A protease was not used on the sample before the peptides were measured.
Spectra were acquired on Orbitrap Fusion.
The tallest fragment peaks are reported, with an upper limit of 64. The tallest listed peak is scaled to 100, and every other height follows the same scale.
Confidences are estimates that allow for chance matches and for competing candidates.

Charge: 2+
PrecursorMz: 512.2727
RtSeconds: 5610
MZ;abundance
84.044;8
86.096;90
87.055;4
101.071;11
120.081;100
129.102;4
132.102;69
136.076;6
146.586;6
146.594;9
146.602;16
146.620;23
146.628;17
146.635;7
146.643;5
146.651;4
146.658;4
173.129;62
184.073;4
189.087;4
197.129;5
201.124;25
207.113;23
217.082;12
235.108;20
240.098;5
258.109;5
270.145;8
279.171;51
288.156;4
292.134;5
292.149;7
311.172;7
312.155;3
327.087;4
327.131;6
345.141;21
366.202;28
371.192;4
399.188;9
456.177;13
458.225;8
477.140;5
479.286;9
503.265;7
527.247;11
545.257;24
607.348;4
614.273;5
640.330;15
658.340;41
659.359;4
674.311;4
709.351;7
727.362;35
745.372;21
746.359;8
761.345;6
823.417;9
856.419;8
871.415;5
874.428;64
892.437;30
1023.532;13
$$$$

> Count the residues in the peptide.
The peptide has 9 residues.

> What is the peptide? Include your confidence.
SLSEQISFL
P(correct): 0.99

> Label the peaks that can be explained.
84.044 → imm(E-H2O)
86.096 → imm(L/I)
101.071 → imm(Q)
120.081 → imm(F)
132.102 → y1
173.129 → a2
189.087 → internal SE-CO
201.124 → b2
207.113 → internal SF-CO
217.082 → internal SE
235.108 → internal SF
240.098 → internal EQ-H2O
258.109 → internal EQ
270.145 → b3-H2O
279.171 → y2
288.156 → b3
327.131 → internal SEQ-H2O
345.141 → internal SEQ
366.202 → y3
371.192 → internal EQI
399.188 → b4-H2O
458.225 → internal LSEQ
479.286 → y4
503.265 → precursor-H2O^2
527.247 → b5-H2O
545.257 → b5
607.348 → y5
640.330 → b6-H2O
658.340 → b6
727.362 → b7-H2O
745.372 → b7
823.417 → y7
874.428 → b8-H2O
892.437 → b8
1023.532 → precursor

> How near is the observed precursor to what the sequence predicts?
The theoretical m/z is 512.2715, which gives an error of +2.4 ppm.

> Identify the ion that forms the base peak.
Ion: imm(F). m/z: 120.081. Corresponds to the immonium ion of phenylalanine.

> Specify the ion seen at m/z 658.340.
The identity of the m/z 658.340 peak is b6: the first 6 residues (SLSEQI), charge 1+.